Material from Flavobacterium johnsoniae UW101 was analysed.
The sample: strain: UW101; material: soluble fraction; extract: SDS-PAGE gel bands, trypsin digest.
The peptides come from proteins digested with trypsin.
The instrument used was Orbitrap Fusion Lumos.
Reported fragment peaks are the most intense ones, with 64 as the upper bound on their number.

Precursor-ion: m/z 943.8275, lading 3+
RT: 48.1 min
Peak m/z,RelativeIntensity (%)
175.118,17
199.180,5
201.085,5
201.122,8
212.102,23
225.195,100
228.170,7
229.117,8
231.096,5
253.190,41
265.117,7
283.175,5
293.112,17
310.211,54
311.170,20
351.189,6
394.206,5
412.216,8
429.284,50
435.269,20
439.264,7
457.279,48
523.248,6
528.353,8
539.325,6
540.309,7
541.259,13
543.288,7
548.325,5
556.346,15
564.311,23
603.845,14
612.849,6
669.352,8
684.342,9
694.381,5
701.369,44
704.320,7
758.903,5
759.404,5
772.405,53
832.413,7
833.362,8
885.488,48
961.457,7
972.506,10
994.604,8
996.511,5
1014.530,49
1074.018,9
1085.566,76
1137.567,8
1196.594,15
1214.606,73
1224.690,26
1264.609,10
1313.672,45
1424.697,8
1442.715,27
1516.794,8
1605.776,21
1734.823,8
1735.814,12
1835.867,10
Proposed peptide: [Delta:H(2)C(2)]-LLGFVKPNVTEYEVEAELAHEFIR
Est. probability: 0.90
Modifications: an acetaldehyde adduct on the N-terminus
Monoisotopic mass: 2828.4749 Da
Error: -5.0 ppm
Intensity explained: 93%
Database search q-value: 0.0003
From protein: Xaa-Pro aminopeptidase (Fjoh_0688, A5FM47)
Position in protein: 201-224
Taxon: Flavobacterium johnsoniae
Measured neutral mass: 2828.461 Da
Order not shown by the fragments: L1-L2, K6-V9, F22-I23
Ion assignments: 175.118 y1 +R | 435.269 y3 +FI | 564.311 y4 +E | 701.369 y5 +H | 351.189 y5(2+) | 772.405 y6 +A | 885.488 y7 +L | 1014.530 y8 +E | 1085.566 y9 +A | 543.288 y9(2+) | 1214.606 y10 +E | 1313.672 y11 +V | 1442.715 y12 +E | 1605.776 y13 +Y | 1734.823 y14 +E | 1835.867 y15 +T | 1137.567 y19(2+) | 253.190 b2 +[Delta:H(2)C(2)]-LL | 310.211 b3 +G | 457.279 b4 +F | 556.346 b5 +V | 994.604 b9 | 548.325 b10(2+) +T | 1224.690 b11 +E | 612.849 b11(2+) | 694.381 b12(2+) +Y | 1516.794 b13 +E | 758.903 b13(2+) | 684.342 y5-NH3 | 996.511 y8-H2O | 1196.594 y10-H2O | 1424.697 y12-H2O | 439.264 b4-H2O | 539.325 b10-H2O(2+) | 603.845 b11-H2O(2+) | 225.195 a2 | 429.284 a4 | 528.353 a5 | 201.085 internal EA | 201.122 internal VT | 212.102 internal PN | 228.170 internal VK | 229.117 internal EV | 231.096 internal TE | 265.117 internal EY-CO | 293.112 internal EY | 311.170 internal PNV | 412.216 internal PNVT | 541.259 internal PNVTE | 704.320 internal PNVTEY | 759.404 b13(2+) isotope | 1735.814 y14 isotope